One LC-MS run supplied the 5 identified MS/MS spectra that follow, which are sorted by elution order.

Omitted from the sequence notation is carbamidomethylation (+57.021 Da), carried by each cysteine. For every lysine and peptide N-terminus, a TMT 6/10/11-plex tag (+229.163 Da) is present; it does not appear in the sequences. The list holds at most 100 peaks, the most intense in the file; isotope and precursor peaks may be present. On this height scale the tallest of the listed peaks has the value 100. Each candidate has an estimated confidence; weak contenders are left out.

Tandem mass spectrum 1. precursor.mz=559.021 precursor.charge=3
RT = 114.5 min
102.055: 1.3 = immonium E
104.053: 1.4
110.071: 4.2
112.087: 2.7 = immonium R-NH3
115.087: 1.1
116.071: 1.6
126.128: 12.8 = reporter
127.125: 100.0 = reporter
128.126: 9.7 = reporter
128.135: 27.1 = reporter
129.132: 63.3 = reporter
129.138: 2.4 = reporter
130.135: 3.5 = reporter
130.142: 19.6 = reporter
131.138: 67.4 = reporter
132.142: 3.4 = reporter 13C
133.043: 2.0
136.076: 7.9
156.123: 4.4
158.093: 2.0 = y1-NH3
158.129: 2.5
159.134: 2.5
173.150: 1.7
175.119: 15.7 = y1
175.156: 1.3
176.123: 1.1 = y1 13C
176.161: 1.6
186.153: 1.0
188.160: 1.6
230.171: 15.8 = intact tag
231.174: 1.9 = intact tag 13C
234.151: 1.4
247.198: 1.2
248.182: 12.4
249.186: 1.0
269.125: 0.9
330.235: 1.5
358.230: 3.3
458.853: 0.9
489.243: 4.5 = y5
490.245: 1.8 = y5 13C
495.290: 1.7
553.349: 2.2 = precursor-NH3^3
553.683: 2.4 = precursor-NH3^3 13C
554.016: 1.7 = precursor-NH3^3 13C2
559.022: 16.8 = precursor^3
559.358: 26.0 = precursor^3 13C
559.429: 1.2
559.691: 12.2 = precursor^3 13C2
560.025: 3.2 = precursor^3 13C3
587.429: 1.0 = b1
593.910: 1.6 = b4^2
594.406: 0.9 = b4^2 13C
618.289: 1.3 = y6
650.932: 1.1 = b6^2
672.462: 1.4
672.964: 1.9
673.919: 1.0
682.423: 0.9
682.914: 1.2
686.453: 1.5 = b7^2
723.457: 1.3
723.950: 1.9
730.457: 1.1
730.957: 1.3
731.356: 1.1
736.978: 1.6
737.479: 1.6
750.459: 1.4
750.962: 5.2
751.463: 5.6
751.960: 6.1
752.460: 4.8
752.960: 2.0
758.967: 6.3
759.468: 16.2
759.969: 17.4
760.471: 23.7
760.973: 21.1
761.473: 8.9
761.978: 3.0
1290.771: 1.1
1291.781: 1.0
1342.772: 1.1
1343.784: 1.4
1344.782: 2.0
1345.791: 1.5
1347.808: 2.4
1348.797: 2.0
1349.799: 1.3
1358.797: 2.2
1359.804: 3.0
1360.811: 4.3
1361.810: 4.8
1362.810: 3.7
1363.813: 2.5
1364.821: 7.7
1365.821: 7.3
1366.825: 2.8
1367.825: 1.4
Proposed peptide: KKLEGGAER (confidence 99%)
Elemental formula: C65[13C]12H134N17[15N]3O20
Species: Mus musculus

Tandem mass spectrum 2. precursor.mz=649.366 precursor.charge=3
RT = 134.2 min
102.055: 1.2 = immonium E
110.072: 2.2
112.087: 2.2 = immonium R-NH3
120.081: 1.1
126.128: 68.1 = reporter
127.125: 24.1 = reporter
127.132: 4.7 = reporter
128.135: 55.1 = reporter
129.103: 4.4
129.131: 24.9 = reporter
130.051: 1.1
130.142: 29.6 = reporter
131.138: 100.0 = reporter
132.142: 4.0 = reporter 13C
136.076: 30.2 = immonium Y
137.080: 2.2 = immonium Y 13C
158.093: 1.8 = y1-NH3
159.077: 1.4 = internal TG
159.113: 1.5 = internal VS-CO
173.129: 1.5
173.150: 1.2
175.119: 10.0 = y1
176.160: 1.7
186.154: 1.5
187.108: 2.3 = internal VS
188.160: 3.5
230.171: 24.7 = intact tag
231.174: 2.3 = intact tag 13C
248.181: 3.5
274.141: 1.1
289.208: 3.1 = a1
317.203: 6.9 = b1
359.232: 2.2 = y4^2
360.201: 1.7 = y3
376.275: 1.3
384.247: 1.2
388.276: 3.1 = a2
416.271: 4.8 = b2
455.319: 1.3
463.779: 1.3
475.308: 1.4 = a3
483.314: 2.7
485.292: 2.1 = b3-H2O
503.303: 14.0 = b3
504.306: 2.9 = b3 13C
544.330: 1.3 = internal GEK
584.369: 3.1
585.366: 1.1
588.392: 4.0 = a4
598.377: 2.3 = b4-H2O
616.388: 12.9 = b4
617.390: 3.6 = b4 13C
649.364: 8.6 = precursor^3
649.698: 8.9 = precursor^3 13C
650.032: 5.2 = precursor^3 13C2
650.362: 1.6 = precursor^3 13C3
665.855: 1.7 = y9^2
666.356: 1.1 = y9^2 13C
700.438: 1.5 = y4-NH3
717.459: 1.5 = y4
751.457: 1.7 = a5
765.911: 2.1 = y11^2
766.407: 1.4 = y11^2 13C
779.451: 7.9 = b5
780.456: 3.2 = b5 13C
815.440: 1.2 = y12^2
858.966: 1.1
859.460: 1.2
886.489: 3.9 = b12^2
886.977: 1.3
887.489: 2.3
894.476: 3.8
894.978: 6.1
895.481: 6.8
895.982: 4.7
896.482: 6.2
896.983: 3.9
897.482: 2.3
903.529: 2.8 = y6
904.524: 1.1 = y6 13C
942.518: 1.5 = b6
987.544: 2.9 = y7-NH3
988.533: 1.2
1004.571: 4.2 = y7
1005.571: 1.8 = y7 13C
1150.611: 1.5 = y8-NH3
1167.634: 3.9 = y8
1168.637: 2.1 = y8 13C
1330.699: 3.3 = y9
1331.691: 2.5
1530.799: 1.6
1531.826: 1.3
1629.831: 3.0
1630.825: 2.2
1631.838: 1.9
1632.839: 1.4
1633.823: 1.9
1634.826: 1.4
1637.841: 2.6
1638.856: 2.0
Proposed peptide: SVSLYYTGEKGQR (confidence 99%)
Elemental formula: C81[13C]8H142N20[15N]2O26
Species: Mus musculus

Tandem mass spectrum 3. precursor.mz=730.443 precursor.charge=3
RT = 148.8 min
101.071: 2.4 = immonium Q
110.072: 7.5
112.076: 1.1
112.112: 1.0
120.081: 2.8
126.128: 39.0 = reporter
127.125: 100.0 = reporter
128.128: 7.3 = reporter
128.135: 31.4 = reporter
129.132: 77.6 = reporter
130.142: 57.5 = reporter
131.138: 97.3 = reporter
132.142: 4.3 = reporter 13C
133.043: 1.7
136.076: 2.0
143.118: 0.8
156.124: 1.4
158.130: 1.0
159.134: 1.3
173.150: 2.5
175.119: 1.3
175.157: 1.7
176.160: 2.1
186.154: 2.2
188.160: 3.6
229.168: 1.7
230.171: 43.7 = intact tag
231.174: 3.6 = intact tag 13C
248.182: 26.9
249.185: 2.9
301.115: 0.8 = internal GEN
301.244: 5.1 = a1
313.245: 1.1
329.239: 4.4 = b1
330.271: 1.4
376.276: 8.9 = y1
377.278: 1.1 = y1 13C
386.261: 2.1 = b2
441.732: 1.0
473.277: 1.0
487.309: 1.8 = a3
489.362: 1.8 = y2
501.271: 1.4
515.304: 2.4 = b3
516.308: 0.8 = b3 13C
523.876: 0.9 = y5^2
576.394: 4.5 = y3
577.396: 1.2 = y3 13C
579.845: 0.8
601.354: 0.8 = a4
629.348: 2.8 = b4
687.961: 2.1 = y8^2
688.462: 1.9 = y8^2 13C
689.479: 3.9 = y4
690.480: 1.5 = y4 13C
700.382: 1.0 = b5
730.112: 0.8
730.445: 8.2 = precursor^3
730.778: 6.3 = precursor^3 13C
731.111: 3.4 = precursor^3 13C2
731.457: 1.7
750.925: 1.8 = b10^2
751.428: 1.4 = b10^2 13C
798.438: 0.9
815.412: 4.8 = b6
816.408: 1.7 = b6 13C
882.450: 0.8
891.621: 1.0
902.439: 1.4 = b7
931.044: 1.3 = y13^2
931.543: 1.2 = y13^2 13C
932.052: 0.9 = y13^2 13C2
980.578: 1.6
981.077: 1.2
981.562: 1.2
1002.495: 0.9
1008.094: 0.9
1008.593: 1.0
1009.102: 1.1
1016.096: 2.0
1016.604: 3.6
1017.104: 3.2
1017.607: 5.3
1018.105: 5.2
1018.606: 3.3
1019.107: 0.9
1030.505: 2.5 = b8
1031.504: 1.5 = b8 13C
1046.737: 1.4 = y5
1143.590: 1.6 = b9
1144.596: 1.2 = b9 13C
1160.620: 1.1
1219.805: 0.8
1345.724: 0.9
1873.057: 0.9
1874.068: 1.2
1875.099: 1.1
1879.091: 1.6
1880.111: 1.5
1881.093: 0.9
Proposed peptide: VGENADSQIKLSIK (confidence 99%)
Elemental formula: C88[13C]12H172N21[15N]3O29

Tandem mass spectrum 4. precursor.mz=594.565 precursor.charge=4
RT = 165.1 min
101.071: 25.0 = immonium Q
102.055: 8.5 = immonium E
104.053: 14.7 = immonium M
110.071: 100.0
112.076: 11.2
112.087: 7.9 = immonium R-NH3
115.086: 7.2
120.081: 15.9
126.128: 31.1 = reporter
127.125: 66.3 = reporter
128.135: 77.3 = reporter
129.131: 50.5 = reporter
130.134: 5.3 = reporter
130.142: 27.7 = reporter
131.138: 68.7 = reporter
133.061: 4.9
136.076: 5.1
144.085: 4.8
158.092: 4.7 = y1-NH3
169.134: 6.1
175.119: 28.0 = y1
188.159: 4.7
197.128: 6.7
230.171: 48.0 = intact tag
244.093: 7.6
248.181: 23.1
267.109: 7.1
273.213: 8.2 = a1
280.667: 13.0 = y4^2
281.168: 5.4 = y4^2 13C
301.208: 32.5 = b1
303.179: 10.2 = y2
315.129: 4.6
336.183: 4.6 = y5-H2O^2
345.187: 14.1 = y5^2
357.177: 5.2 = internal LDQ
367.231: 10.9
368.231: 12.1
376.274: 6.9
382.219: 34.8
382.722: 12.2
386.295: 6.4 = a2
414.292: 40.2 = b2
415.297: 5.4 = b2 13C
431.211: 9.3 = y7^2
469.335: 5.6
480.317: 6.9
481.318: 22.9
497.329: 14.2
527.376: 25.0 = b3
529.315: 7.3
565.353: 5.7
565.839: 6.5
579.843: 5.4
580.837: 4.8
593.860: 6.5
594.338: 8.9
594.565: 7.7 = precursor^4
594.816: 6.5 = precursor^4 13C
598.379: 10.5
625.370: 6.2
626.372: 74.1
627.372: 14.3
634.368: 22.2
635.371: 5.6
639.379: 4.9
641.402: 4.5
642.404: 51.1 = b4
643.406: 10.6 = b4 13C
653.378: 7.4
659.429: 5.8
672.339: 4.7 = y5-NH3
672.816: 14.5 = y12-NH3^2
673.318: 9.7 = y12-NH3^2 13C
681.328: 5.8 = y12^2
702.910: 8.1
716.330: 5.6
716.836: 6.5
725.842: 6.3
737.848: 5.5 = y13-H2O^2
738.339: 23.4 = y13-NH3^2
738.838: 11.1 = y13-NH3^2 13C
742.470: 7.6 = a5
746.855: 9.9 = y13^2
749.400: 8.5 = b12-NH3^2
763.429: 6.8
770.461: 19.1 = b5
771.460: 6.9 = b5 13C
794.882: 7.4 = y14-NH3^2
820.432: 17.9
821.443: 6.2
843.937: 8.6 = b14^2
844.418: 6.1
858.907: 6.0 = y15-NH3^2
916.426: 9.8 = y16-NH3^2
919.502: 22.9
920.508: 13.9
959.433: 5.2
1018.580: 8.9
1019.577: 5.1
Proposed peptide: ALLDQLMGTARDGDETRQR (confidence 99%)
Elemental formula: C94[13C]4H168N31[15N]O34S
Species: Mus musculus
Another precursor seems to contribute: APVEHVVADAGAFLR/3 at m/z 594.34, with b3 497.33, b4 626.37, y6 634.37, b5 763.43, y8 820.43, y9 919.50

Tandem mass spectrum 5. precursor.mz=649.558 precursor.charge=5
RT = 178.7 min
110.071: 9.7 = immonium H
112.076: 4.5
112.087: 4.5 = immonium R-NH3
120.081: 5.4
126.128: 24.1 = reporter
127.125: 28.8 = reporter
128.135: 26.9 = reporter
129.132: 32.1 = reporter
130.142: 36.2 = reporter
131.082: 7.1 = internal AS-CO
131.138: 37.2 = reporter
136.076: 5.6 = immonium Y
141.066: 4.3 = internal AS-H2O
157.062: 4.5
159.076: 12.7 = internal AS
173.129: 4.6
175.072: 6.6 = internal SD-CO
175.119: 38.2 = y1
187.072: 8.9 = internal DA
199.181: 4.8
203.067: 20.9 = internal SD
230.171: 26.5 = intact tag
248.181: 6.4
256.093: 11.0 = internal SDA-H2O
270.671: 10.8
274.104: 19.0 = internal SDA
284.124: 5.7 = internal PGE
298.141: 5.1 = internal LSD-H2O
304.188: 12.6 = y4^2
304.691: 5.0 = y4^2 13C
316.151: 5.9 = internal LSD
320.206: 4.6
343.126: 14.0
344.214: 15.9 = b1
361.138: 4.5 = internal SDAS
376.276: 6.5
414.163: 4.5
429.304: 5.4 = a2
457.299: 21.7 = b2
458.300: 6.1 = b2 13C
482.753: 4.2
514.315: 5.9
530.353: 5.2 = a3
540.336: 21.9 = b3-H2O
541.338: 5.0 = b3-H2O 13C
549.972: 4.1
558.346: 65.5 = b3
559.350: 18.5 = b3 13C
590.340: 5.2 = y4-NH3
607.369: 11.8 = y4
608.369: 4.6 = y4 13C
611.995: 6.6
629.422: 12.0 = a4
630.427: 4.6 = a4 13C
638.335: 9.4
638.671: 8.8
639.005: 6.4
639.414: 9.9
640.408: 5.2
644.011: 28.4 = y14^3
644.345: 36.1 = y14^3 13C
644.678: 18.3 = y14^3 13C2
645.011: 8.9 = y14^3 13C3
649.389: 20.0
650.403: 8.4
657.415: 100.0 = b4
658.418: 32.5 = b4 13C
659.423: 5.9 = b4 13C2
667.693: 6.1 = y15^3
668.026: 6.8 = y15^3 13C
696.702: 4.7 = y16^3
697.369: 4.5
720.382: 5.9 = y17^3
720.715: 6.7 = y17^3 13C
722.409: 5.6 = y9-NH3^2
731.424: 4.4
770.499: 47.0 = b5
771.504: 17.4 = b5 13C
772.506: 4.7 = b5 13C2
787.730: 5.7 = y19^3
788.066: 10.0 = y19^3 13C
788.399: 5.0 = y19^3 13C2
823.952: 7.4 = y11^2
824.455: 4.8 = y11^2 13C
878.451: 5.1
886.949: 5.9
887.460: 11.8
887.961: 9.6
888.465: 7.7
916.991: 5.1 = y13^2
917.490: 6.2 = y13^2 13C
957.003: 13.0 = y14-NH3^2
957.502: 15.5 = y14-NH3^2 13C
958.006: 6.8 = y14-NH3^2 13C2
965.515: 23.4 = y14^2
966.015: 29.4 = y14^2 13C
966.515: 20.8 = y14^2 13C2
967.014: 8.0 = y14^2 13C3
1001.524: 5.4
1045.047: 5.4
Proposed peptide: NLTVILSDASAPGEGEHKIMDYIRR (confidence 99%)
Elemental formula: C136[13C]8H237N37[15N]2O43S
Species: Mus musculus

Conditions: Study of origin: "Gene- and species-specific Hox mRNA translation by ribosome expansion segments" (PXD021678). Sample source (organism): Mus musculus. The study asks how a stem-loop in the 5' UTR of mouse Hoxa9 mRNA recruits ribosomes through rRNA expansion segment ES9S. RNA-protein complexes were pulled down with 4xS1m-aptamer fusion RNAs (Hoxa9 elements P3 and P4 in C3H/10T1/2 cell lysate; Hoxa9 IRES180 and an unrelated viral IRES in E11.5 embryo lysate) against an aptamer-only control, and quantified by TMT 6plex. Enzyme used for proteolysis: trypsin. These are HCD spectra acquired on LTQ Orbitrap Elite.